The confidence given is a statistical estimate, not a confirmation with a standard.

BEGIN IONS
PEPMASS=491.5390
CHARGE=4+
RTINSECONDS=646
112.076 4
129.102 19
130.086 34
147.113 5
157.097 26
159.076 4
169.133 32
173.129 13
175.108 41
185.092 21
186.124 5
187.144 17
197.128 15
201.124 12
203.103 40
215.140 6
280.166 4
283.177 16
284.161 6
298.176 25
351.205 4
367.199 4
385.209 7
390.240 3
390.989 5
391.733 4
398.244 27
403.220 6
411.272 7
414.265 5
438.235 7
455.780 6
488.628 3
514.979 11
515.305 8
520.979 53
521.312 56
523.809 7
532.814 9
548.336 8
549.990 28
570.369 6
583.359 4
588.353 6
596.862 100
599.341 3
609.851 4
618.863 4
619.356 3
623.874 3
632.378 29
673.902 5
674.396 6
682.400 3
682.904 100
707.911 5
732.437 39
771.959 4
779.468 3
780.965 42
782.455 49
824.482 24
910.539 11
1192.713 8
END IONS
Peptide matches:
#1 TTISPVTAPGKKPDRPAVK (confidence 99%)
Mods: none | Share of listed intensity explained: 88% | Backbone bonds with an ion: 12 of 18 | Protein: Polysaccharide deacetylase (Amuc_1500, B2UL49) | Location: 34-52 | Species: Akkermansia muciniphila | Neutral mass: 1962.127 Da | Order taken from the database: G10-K11, P13-D14, R15-V18
Interpreted peaks: 682.90 y13^2+, 596.86 y11^2+, 521.31 y15^3+ M+1, 520.98 y15^3+, 782.46 y7, 780.97 y15^2+, 175.11 a2, 203.10 b2, 732.44 y14^2+, 130.09 y1-NH3, 169.13 int PV-CO, 632.38 y12^2+, 549.99 y16^3+, 398.24 y11^3+, 298.18 b3-H2O, 824.48 y16^2+, 185.09 b2-H2O, 129.10 y1-H2O, 187.14 int TI-CO, 283.18 int PGK, 197.13 int PV, 173.13 int IS-CO, 201.12 int IS, 910.54 y8, 548.34 y10^2+, 1192.71 y11, 411.27 int PGKK, 385.21 b4-H2O, 570.37 y5, 215.14 int TI, 455.78 y8^2+, 674.40 y13-NH3^2+, 403.22 b4, 588.35 y11-NH3^2+, 284.16 int SPV, 147.11 y1, 186.12 int GK, 673.90 y13-H2O^2+, 391.73 y7^2+, 771.96 y15-H2O^2+, 623.87 y12-NH3^2+, 488.63 y14^3+, 599.34 b6

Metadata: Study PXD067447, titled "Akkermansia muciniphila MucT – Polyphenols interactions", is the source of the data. Sample origin: Akkermansia muciniphila ATCC BAA-835. Experimental condition: strain: MucT (ATCC BAA-835); material: cells; medium: basal medium; treatment: vehicle control; time: 21 h. The protease here was trypsin. The measurements used Orbitrap Exploris 480 as the mass spectrometer and HCD for fragmentation.